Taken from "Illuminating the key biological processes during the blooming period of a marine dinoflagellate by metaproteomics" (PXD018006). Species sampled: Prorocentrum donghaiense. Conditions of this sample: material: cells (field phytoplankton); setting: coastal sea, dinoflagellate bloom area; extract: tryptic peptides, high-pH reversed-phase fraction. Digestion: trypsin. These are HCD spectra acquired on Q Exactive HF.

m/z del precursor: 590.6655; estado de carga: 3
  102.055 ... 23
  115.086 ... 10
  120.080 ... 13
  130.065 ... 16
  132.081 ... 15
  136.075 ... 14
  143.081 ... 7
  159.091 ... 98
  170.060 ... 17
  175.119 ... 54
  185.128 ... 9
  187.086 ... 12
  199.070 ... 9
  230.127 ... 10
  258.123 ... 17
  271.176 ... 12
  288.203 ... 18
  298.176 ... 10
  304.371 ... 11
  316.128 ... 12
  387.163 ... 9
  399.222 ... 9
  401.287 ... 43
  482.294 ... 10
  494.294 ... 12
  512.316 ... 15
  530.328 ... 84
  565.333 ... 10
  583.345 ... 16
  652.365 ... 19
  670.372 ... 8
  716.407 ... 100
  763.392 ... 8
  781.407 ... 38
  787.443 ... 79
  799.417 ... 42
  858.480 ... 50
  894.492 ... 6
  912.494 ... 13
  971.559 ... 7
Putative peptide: APLSLTSELAAWELIR 98%
Modifications: none; Molecular formula: C81H132N20O24; Backbone bonds with an ion: 11 of 15
Assignments: 102.055 is E immonium; 115.086 is internal-AA-CO; 143.081 is internal-AA; 159.091 is W immonium; 175.119 is y1; 185.128 is internal-LA; 230.127 is internal-AW-CO; 258.123 is internal-AW; 271.176 is y2-NH3; 288.203 is y2; 298.176 is internal-PLS; 316.128 is internal-WE; 387.163 is internal-AWE; 401.287 is y3; 482.294 is b5; 512.316 is y4-H2O; 530.328 is y4; 565.333 is b6-H2O; 583.345 is b6; 652.365 is b7-H2O; 670.372 is b7; 716.407 is y5; 781.407 is b8-H2O; 787.443 is y6; 799.417 is b8; 858.480 is y7; 894.492 is b9-H2O; 912.494 is b9; 971.559 is y8